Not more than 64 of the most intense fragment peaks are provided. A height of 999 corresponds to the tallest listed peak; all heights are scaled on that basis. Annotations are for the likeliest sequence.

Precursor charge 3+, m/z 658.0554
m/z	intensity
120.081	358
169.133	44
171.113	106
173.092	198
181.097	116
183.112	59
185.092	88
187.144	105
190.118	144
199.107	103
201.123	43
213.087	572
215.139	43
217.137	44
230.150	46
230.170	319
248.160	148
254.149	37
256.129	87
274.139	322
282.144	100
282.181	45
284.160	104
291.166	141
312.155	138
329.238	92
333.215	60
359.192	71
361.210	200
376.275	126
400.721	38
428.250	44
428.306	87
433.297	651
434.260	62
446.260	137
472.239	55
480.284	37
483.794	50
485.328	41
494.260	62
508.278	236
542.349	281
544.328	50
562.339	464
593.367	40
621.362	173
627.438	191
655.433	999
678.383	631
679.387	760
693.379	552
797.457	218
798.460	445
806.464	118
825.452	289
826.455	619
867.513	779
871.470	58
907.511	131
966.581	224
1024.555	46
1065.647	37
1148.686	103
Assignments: 376.275 is y1; 433.297 is y2; 562.339 is y3; 693.379 is y4; 806.464 is y5; 907.511 is y6; 329.238 is b1; 428.306 is b2; 485.328 is b3; 542.349 is b4; 655.433 is b5; 867.513 is b7; 966.581 is b8; 1065.647 is b9; 544.328 is y3-H2O; 1148.686 is b10-H2O; 627.438 is a5; 312.155 is int PDV; 230.170 is intact tag
Matches:
1. [+229.1629]-VVGGLPDVVTIMEGK[+229.1629] | 0.99
PTMs: a TMT 6/10/11-plex tag on the N-terminus and a TMT 6/10/11-plex tag on K15; Molecular formula: C83[13C]8H156N18[15N]2O25S; Calculated monoisotopic mass: 1971.1480 Da; Error: -1.9 ppm; Intensity explained: 42%; Bond coverage: 13 of 14; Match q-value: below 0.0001; From protein: Myomesin 2 (MYOM2, F7AS17); Residues: 1372-1386; Neutral mass: 1971.144 Da

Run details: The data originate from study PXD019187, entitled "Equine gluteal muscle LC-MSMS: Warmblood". organism=Equus caballus. The sample: strain: Warmblood; material: gluteus medius muscle; mixed groups: myofibrillar myopathy and control horses in one TMT10 set; extract: RIPA buffer protein extract, tryptic peptides. Protease used: trypsin. The spectra were recorded on Q Exactive HF.